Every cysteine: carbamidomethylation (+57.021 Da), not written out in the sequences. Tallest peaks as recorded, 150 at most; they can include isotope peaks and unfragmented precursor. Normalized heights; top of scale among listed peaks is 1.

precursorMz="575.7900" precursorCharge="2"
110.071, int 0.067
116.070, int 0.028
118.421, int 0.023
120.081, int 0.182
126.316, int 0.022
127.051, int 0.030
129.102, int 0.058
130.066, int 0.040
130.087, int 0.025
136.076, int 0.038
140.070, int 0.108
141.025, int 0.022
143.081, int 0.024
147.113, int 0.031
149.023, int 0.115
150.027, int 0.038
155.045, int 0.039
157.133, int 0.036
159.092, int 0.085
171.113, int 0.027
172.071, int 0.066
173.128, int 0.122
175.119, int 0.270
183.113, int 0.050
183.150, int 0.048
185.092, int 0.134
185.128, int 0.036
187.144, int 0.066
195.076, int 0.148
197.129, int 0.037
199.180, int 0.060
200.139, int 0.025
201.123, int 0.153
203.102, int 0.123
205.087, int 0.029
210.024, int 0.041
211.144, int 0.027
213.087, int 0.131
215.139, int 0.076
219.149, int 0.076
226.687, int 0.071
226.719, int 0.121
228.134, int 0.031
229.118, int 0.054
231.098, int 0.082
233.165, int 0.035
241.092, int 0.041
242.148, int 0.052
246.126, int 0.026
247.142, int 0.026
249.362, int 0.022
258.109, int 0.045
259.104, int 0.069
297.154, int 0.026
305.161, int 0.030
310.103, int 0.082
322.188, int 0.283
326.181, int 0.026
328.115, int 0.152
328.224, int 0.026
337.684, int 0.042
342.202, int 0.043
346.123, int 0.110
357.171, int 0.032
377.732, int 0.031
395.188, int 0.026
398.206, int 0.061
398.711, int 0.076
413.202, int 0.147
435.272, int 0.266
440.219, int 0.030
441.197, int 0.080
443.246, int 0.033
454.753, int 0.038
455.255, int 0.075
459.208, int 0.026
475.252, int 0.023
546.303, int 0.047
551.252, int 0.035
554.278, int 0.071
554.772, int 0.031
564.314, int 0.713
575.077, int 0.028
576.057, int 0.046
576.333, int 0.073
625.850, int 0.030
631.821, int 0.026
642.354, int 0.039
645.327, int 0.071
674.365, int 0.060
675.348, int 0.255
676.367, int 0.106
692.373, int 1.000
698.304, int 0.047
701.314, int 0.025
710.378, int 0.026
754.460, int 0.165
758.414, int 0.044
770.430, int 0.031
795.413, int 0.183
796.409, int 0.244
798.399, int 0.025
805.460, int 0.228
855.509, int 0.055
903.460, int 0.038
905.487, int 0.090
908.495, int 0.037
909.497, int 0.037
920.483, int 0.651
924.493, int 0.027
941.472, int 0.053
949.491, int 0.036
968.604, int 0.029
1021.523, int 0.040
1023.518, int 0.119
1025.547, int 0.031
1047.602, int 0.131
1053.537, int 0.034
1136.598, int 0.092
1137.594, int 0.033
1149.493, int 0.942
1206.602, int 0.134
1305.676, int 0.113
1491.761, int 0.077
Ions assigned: 175.119 (y1 +R); 322.188 (y2 +F); 435.272 (y3 +L); 564.314 (y4 +E); 692.373 (y5 +Q); 805.460 (y6 +L); 920.483 (y7 +D); 1021.523 (y8 +T); 231.098 (b2 +ET); 346.123 (b3 +D); 459.208 (b4 +L); 305.161 (y2-NH3); 546.303 (y4-H2O); 674.365 (y5-H2O); 675.348 (y5-NH3); 337.684 (y5-H2O 2+); 903.460 (y7-NH3); 213.087 (b2-H2O); 328.115 (b3-H2O); 441.197 (b4-H2O); 698.304 (b6-H2O); 203.102 (a2); 201.123 (DL-CO internal); 229.118 (DL internal); 242.148 (LQ internal); 258.109 (QE internal); 120.081 (F immonium)
Proposed peptide: ETDLQELFR (confidence 99%)
Modifications: none; Theoretical neutral mass: 1149.5666 Da; Precursor error: -1.0 ppm; Matched intensity: 44%; Backbone bonds with an ion: 8 of 8; Protein match: Eukaryotic translation initiation factor 3 subunit G (EIF3G, O75821); Precursor neutral mass: 1149.565 Da; Order not fixed by the main ion series: none

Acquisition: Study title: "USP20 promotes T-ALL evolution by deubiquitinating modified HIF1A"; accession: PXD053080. The sample analysed here came from Homo sapiens. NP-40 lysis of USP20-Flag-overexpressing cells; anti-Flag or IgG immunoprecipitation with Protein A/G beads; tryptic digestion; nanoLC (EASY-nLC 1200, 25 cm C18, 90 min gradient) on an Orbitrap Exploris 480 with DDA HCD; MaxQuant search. Sample conditions: material: cell lysate immunoprecipitate; genotype: USP20-Flag overexpression; treatment: anti-Flag (USP20-Flag) pull-down. Enzymatic digestion was performed using trypsin. Mass spectrometer used: Orbitrap Exploris 480. Fragments with a clear isotope pattern were recalculated as singly charged ions.